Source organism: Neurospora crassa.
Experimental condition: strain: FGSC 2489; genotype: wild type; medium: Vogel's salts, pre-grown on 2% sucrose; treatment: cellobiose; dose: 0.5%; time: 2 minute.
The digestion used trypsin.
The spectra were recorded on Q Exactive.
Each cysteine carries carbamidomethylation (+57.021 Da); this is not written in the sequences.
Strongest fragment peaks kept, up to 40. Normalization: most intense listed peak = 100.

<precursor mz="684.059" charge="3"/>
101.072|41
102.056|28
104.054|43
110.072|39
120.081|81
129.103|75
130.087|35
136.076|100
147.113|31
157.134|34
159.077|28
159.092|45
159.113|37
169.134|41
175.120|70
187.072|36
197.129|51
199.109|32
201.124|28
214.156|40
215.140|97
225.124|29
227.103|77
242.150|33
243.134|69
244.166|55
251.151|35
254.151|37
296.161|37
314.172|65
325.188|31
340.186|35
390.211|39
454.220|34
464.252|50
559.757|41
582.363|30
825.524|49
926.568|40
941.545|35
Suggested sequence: ELAIPELNMITPVGVTKPK
Reliability: probable, 90%
Next best: none
Elemental formula: C93H160N22O27S; Calculated monoisotopic mass: 2049.1544 Da; Protein: 60S ribosomal subunit assembly/export protein loc-1 (loc-1, Q9HEG2); Protein positions: 73-91; Species: Neurospora crassa; Neutral mass: 2049.155 Da; Order not shown by the fragments: E1-L2, I4-I10, P12-K17
Marked peaks:
- 102.06: a1
- 104.05: imm. M
- 129.10: y1-H2O
- 130.09: y1-NH3
- 147.11: y1
- 215.14: a2
- 225.12: b2-H2O
- 243.13: b2
- 244.17: y2
- 254.15: int. PVG
- 296.16: b3-H2O
- 314.17: b3
- 340.19: int. IPE
- 582.36: int. PVGVTK
- 825.52: y8
- 926.57: y9